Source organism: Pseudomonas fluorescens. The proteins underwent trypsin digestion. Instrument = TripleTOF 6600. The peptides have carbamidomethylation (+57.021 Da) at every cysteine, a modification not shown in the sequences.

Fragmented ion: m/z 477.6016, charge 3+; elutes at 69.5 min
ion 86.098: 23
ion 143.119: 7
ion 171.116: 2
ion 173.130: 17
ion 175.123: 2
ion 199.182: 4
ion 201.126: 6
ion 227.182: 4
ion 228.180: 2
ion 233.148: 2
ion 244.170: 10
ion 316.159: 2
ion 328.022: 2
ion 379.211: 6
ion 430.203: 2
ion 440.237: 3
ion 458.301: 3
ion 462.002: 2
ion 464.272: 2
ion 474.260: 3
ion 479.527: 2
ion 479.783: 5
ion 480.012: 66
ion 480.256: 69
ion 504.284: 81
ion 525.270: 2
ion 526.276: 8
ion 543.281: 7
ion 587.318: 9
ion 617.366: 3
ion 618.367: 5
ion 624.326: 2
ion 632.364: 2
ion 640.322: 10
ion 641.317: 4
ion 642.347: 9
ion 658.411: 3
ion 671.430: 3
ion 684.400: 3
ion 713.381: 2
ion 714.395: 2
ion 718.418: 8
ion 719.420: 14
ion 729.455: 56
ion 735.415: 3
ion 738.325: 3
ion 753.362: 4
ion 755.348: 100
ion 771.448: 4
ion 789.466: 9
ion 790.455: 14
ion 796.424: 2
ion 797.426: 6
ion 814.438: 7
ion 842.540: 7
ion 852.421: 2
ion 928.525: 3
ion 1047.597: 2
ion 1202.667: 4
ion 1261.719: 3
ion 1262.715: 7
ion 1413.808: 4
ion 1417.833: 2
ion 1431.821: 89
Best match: AAIETGVATLPYPK (0.90)
Formula: C66H107N15O20
Mass error: +0.9 ppm
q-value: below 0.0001
Neutral mass: 1429.783 Da
What each peak is: L/I immonium = 86.098, y_2+ = 244.170, y_9-H2O++ = 464.272, y_4+ = 504.284, b_6-H2O+ = 525.270, b_6+ = 543.281, y_5+ = 617.366, b_7-H2O+ = 624.326, b_7+ = 642.347, b_8+ = 713.381, y_6+ = 718.418, y_7-H2O+ = 771.448, y_7+ = 789.466, b_9-H2O+ = 796.424, b_9+ = 814.438, y_9-NH3+ = 928.525